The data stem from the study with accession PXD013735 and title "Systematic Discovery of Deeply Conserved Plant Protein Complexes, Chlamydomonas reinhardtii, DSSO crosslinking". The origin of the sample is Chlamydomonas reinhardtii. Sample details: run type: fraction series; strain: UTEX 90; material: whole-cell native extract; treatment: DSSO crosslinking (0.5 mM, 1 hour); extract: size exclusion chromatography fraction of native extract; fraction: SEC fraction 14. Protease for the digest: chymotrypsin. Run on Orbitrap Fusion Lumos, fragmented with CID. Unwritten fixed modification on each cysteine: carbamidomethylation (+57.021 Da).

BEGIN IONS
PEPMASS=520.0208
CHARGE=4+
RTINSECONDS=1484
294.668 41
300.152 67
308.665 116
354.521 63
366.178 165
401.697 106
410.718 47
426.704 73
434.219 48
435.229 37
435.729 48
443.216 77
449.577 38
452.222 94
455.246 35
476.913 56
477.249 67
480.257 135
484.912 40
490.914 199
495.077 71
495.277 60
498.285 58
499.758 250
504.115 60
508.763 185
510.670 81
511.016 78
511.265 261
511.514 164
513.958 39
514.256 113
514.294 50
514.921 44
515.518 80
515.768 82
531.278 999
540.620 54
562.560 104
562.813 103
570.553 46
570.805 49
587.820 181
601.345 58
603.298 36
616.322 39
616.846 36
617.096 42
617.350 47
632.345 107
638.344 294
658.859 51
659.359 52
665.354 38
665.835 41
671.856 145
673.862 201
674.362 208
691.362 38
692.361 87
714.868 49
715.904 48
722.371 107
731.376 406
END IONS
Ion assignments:
- 452.222: y_3
- 531.278: y_8^2
- 354.521: y_8^3
- 587.820: y_9^2
- 638.344: y_10^2
- 673.862: y_11^2
- 449.577: y_11^3
- 731.376: y_12^2
- 603.298: y_15^3
- 616.322: b_5
- 308.665: b_5^2
- 366.178: b_6^2
- 401.697: b_7^2
- 508.763: b_9^2
- 665.354: y_11-17^2
- 722.371: y_12-18^2
- 300.152: b_5-17^2
- 443.216: b_8-18^2
- 499.758: b_9-18^2
- 515.518: precursor-18^4
- 515.768: precursor-17^4
- 674.362: y_11^2 M+1
Putative peptide: IRM(+15.99)QADATLPVEQRRNY (90%)
PTMs: oxidation on M3
Formula: C87H145N29O28S
Monoisotopic mass: 2076.0535 Da
Mass error: +0.3 ppm
Matched intensity: 56%
Cleavages seen: 7 of 16
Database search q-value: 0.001
Organism: Chlamydomonas reinhardtii
Observed mass: 2076.054 Da